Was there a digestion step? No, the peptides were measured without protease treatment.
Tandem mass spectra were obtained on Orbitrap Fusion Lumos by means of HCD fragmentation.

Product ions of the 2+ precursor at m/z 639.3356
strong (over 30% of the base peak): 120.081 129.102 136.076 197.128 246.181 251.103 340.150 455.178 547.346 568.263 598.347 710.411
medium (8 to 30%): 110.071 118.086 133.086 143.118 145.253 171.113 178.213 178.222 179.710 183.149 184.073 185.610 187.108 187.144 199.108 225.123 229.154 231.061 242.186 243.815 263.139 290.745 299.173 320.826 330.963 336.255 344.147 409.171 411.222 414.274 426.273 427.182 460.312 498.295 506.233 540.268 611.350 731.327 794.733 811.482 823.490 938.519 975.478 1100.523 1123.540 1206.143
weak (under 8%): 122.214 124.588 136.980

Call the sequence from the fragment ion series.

A precursor at m/z 639.3356 with charge 2+ means a neutral mass of 1276.657 Da.

y ions read from the C-terminal end; the starting point is water plus a proton (19.018):
y1 118.086: +99.068 = V
y2 246.181: +128.095 = K
y4 460.312: +214.131 = maybe L/I + T; order not shown
y5 547.346: +87.034 = S
y6 710.411: +163.065 = Y
y7 823.490: +113.079 = L/I
y8 938.519: +115.029 = D
From the end of the y ladder to the whole peptide (MH+): 339.14 = residues left unassigned

From a start of one proton (1.007), the b ions read from the N-terminal end:
b(n) 225.123: +224.116 = residues left unassigned
b(n) 340.150: +115.027 = D
b(n) 455.178: +115.028 = D
b(n) 568.263: +113.085 = L/I
b(n) 731.327: +163.064 = Y

That gives [224.116 Da]DDLYS[214.131 Da]KV; these steps do not settle the rest. Any L could be I.

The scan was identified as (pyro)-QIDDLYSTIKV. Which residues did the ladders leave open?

Gap 224.116 -> (pyro)-QI (224.116)
Gap 214.131 -> TI (214.132)
Calculated mass 1276.655 Da; observed 1276.657 Da.

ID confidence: 99%
Identified fragments:
y1: 118.086
immonium Y: 136.076
a2: 197.128
b2: 225.123
y2-NH3: 229.154
y2: 246.181
b3: 340.150
IDD internal: 344.147
a4: 427.182
b4: 455.178
y4: 460.312
a5: 540.268
y5: 547.346
b5: 568.263
y6: 710.411
b6: 731.327
y7: 823.490
y8: 938.519